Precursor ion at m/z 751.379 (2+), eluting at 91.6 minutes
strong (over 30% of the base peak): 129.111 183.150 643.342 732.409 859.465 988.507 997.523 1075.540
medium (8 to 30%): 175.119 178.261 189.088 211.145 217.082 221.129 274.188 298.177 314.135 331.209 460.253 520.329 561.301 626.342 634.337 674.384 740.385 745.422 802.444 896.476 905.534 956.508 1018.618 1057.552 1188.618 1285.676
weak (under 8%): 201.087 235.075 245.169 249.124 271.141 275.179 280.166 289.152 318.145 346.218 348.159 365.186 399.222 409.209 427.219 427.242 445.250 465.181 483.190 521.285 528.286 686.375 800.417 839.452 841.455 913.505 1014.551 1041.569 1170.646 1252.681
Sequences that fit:
1. SEPLSEGGALTGEVR: 0.99
Mods: none
Molecular formula: C62H104N18O25
Bonds covered: 12 of 14
From protein: Probable protein secretion protein, HlyD family (RHE_PF00286, Q2JZ10)
Position in protein: 40-54
Taxon: Rhizobium etli
Fragment ions: 175.119: y1 | 183.150: int(PL-CO) | 189.088: a2 | 211.145: int(PL) | 217.082: b2 | 274.188: y2 | 280.166: int(PLS-H2O) | 298.177: int(PLS) | 314.135: b3 | 399.222: a4 | 409.209: b4-H2O | 427.219: b4 | 460.253: y4 | 561.301: y5 | 634.337: y13-H2O^2 | 643.342: y13^2 | 674.384: y6 | 745.422: y7 | 802.444: y8 | 841.455: y9-H2O | 859.465: y9 | 988.507: y10 | 1075.540: y11 | 1188.618: y12 | 1285.676: y13

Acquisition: The sample material stems from Rhizobium etli CFN 42. Cleavage enzyme: trypsin. The instrument was LTQ, and the fragmentation method was HCD.